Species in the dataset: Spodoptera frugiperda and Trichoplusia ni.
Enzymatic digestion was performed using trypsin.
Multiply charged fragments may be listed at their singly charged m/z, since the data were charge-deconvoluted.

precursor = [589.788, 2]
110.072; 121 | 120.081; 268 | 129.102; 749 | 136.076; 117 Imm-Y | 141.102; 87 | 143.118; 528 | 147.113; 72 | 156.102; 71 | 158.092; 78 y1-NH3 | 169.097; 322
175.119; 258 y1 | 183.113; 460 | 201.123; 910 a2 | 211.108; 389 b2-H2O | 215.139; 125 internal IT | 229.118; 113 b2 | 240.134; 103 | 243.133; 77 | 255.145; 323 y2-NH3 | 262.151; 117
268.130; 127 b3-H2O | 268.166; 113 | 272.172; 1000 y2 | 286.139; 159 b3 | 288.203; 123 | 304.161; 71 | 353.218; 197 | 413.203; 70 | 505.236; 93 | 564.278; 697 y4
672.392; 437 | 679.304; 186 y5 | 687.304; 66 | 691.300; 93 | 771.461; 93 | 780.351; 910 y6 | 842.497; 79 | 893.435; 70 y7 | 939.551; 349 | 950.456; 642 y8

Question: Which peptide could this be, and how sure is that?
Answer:
* EVGITDYEPR | confident

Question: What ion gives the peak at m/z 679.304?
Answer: The peak at m/z 679.304 is assigned to y5, which represents the last 5 residues (DYEPR), charge 1+.

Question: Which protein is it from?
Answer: Transcription initiation factor TFIID subunit 9 (LOC118271776, A0A9R0ELS3, Spodoptera frugiperda), residues 29 to 38; number of other genes with the same peptide: 1.

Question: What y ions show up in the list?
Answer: y1, y2, y4, y5, y6, y7 and y8.